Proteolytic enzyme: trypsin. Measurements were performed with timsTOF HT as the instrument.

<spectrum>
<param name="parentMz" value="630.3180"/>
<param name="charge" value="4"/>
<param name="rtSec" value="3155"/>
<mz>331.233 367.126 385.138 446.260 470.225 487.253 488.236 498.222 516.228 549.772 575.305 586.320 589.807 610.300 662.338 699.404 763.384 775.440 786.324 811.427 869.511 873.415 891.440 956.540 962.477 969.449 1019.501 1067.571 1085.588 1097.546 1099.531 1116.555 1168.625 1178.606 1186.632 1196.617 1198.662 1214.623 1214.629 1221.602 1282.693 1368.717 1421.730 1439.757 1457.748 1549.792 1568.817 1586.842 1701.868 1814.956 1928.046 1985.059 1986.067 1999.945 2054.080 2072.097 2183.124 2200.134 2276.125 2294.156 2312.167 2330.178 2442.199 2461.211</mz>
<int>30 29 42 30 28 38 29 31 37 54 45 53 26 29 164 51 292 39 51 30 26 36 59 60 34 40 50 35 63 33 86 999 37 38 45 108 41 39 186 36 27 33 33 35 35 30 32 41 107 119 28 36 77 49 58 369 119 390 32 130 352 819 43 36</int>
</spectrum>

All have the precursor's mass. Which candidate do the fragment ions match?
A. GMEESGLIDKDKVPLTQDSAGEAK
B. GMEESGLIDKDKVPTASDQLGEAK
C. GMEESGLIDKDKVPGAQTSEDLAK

The answer is C.

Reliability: 0.99
Peak labels:
331.233 → y3
446.260 → y4
487.253 → DKDK internal
549.772 → y11-H2O(2+)
575.305 → y5
662.338 → y6
763.384 → y7
891.440 → y8
962.477 → y9
1019.501 → y10
1099.531 → y11-NH3
1116.555 → y11
1586.842 → y15
1701.868 → y16
1814.956 → y17
1928.046 → y18
1985.059 → y19
1986.067 → y19 iso1
2054.080 → y20-H2O
2072.097 → y20
2183.124 → y21-H2O
2312.167 → y22-H2O
2330.178 → y22
2461.211 → y23